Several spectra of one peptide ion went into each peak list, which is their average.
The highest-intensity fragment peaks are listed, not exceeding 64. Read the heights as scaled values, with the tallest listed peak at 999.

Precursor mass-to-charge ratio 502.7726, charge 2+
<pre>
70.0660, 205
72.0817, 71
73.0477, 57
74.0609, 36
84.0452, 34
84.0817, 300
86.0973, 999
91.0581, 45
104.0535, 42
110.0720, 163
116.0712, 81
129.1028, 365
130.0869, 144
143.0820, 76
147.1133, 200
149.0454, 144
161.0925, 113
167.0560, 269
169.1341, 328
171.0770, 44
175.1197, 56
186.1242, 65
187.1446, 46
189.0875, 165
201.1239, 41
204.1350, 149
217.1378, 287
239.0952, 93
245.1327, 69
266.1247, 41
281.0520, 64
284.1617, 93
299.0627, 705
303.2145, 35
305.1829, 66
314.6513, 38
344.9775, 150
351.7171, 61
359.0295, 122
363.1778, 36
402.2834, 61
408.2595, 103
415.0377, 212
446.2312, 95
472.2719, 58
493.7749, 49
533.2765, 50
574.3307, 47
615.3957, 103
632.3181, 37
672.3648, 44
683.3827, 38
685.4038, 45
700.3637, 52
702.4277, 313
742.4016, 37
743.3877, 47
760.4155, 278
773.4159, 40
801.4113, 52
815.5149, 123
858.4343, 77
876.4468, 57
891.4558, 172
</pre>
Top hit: LMARPMTGK, probability 0.99
Formula: C42H77N13O11S2; Explained intensity: 47%; Backbone bonds with an ion: 6 of 8; Protein match: Ribosomal RNA small subunit methyltransferase B (rsmB, P36929); Species: Escherichia coli; Residues the ladder does not order: A3-R4, P5-M6
Explained peaks: 147.11 -> y1+ +K; 204.14 -> y2+ +G; 305.18 -> y3+ +T; 533.28 -> y5+ +PM; 760.42 -> y7+ +AR; 891.46 -> y8+ +M; 446.23 -> y8++; 245.13 -> b2+ +LM; 472.27 -> b4+ +AR; 700.36 -> b6+ +PM; 801.41 -> b7+ +T; 858.43 -> b8+ +G; 129.10 -> y1-H2O+; 130.09 -> y1-NH3+; 186.12 -> y2-H2O+; 742.40 -> y7-H2O+; 743.39 -> y7-NH3+; 217.14 -> a2+; 672.36 -> a6+; 773.42 -> a7+; 70.07 -> imm. P; 74.06 -> imm. T; 84.08 -> imm. K-NH3; 86.10 -> imm. L/I; 104.05 -> imm. M

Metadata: The sample was prepared from Escherichia coli. For these spectra the fragmentation method was HCD.